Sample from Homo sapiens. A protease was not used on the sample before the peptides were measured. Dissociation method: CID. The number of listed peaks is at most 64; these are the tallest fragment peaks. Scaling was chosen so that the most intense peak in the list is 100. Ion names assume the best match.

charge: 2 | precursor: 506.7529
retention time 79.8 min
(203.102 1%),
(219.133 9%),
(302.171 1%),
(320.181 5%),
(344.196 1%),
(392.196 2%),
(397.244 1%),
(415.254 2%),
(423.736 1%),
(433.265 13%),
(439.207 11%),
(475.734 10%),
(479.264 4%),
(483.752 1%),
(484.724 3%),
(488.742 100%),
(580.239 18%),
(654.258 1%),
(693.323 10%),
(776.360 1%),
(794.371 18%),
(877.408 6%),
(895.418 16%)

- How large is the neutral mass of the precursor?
  (m/z − 1.00728) × 2 = 1011.491 Da.

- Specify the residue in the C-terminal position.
  V = valine.

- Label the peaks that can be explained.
  219.133 is y2+ +TV, 320.181 is y3+ +T, 433.265 is y4+ +L, 580.239 is b5+, 693.323 is b6+ +L, 794.371 is b7+ +T, 895.418 is b8+ +T, 302.171 is y3-H2O+, 415.254 is y4-H2O+, 776.360 is b7-H2O+, 877.408 is b8-H2O+, 203.102 is int. TT

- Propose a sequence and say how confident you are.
  DPYGFLTTV
Probability correct: 0.99
Could also be: -

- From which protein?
  Small integral membrane protein 15 (SMIM15, Q7Z3B0), residues 18 to 26.

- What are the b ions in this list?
  b5, b6, b7 and b8.